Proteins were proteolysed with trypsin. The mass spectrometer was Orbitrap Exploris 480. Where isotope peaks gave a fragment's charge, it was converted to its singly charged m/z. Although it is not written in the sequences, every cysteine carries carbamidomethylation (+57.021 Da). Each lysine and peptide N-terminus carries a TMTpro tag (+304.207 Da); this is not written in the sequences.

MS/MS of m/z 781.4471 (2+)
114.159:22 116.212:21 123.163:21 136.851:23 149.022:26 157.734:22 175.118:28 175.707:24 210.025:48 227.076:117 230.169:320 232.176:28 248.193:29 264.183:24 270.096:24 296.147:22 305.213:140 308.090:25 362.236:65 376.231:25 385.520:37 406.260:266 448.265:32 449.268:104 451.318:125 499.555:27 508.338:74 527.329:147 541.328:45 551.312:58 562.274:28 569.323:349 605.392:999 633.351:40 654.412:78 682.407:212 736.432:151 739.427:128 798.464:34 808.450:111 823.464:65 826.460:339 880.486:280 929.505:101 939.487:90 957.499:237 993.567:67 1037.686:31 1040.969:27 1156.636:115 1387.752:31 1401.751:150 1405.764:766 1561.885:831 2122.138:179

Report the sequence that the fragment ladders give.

Since the precursor at m/z 781.4471 has charge 2+, its neutral mass is 1560.880 Da.

Reading the y ions from the C-terminus, with water plus a proton (19.018) as the start:
y1 451.318: +432.300 = K(+304.21)
y2 508.338: +57.020 = G
y3 605.392: +97.054 = P
y4 736.432: +131.040 = M
y5 823.464: +87.032 = S
y6 880.486: +57.022 = G
y7 993.567: +113.081 = L/I
y8 1156.636: +163.069 = Y
From the last y ion up to MH+: 405.25 = T with the terminal +304.21

b series, N-terminal end first, starting from the mass of a proton (1.007):
b1 406.260: +405.253 = T with the terminal +304.21
b2 569.323: +163.063 = Y
b3 682.407: +113.084 = L/I
b4 739.427: +57.020 = G
b5 826.460: +87.033 = S
b6 957.499: +131.039 = M
Remainder from the last b ion to MH+ minus water: 586.38 = a gap of unknown composition

Peptide matched to the spectrum: TYIGSMPGK, computed mass 1560.883 Da. Caveat: nothing in these steps tells L from I.

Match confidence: very high, 99%
Peak identities:
451.32: y1
508.34: y2
605.39: y3
736.43: y4
823.46: y5
880.49: y6
993.57: y7
1156.64: y8
406.26: b1
569.32: b2
682.41: b3
739.43: b4
826.46: b5
957.50: b6
551.31: b2-H2O
808.45: b5-H2O
939.49: b6-H2O
541.33: a2
654.41: a3
798.46: a5
929.51: a6
1561.89: precursor
305.21: tag ion